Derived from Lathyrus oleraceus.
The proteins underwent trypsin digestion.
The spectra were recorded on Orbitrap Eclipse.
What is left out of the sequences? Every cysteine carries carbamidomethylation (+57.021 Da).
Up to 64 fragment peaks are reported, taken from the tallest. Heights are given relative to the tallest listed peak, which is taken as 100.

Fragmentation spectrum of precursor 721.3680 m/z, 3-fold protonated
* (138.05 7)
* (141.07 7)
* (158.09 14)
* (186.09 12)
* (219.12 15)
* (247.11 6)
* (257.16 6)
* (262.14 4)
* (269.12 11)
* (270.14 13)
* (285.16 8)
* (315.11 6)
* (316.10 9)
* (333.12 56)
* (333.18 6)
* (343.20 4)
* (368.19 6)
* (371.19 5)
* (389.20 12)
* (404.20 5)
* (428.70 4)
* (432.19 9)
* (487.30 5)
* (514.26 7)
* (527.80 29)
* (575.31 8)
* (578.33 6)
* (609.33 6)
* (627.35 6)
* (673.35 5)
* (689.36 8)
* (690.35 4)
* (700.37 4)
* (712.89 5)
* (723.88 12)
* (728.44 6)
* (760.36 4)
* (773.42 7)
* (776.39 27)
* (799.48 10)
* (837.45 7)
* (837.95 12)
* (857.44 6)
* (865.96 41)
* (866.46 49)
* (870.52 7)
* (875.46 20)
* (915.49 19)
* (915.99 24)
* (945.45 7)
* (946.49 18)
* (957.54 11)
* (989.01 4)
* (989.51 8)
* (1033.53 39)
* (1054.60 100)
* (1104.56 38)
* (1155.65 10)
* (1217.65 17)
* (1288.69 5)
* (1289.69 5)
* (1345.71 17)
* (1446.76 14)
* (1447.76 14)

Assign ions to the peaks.
- a2, 158.09
- b2, 186.09
- internal M[Oxidation]V-CO, 219.12
- internal M[Oxidation]V, 247.11
- y2, 262.14
- b3-CH4SO, 269.12
- internal VGGA, 285.16
- b3-H2O, 315.11
- b3-NH3, 316.10
- b3, 333.12
- y3, 333.18
- internal TGAL, 343.20
- b4-CH4SO, 368.19
- a4, 404.20
- b4, 432.19
- y5, 575.31
- y12^2, 609.33
- y14^2, 673.35
- y6, 689.36
- y15^2, 723.88
- y16^2, 773.42
- y7, 776.39
- y18^2, 837.45
- y18^2 M+1, 837.95
- y8-H2O, 857.44
- y19^2, 865.96
- y19^2 M+1, 866.46
- y8, 875.46
- y20^2, 915.49
- y20^2 M+1, 915.99
- b11, 945.45
- y9, 946.49
- y21^2, 989.01
- y21^2 M+1, 989.51
- y10, 1033.53
- y11, 1104.56
- y12, 1217.65
- y13, 1288.69
- y13 M+1, 1289.69
- y14, 1345.71
- y15, 1446.76
- y15 M+1, 1447.76

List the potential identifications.
NAM[Oxidation]VGGAVTGALASAVSNNKADK
ID confidence: almost certain
Lower-ranked matches: none found

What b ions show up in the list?
b2, b3, b4 and b11.

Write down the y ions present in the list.
y2, y3, y5, y6, y7, y8, y9, y10, y11, y12, y13, y14, y15, y16, y18, y19, y20 and y21.

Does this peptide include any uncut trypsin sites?
Missed sites: 1, after K20.

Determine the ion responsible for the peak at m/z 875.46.
The annotation at m/z 875.46 is y8, which stands for the last 8 residues (VSNNKADK), charge 1+.